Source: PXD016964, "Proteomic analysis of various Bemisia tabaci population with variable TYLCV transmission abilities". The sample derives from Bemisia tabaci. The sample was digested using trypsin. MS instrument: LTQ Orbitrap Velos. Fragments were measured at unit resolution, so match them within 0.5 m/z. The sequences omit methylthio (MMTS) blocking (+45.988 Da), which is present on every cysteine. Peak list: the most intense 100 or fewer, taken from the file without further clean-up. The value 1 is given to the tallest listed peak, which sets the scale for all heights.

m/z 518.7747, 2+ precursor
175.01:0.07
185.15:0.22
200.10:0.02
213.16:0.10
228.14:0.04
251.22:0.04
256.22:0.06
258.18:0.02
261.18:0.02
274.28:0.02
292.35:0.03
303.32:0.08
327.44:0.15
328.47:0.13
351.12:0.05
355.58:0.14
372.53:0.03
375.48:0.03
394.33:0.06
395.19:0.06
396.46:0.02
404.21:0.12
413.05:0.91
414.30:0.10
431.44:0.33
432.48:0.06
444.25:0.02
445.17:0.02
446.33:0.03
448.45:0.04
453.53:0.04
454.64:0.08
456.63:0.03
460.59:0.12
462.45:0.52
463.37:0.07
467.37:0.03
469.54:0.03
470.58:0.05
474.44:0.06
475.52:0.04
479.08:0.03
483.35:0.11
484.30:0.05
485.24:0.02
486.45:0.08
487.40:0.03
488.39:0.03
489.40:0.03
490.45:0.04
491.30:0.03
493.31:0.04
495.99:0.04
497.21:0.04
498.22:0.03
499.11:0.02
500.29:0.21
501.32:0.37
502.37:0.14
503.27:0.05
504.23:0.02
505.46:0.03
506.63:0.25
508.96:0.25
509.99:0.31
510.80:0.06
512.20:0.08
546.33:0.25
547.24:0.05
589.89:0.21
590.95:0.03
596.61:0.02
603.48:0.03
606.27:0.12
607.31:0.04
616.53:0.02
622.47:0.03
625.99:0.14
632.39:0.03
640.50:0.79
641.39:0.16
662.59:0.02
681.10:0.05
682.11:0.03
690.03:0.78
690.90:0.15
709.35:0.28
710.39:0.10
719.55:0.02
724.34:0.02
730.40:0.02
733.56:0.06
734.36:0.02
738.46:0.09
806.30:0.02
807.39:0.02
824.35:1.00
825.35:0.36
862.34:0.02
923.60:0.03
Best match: LVDYDKQR (prob. 99%)
PTMs: none
Calculated mass: 1035.5349 Da
Precursor mass error: -0.1 ppm
Matched intensity: 42%
Cleavages seen: 7 of 7
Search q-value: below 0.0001
Source protein: Endophilin-A (BEMITA_LOCUS7260, A0A9P0AAH4)
Position in protein: 73-80
Stretches of unproven order: none
Peak identities: y6+ at 824.35, y6++ at 413.05, y7++ at 462.45, y6+ isotope at 825.35, y3+ at 431.44, parent-H2O++ at 509.99, y5+ at 709.35, y4+ at 546.33, a2+ at 185.15, b5+ at 606.27, b2+ at 213.16, y5+ isotope at 710.39, y2+ at 303.32, y3+ isotope at 432.48, y4+ isotope at 547.24, b5+ isotope at 607.31, b7+ at 862.34, y6-NH3+ at 807.39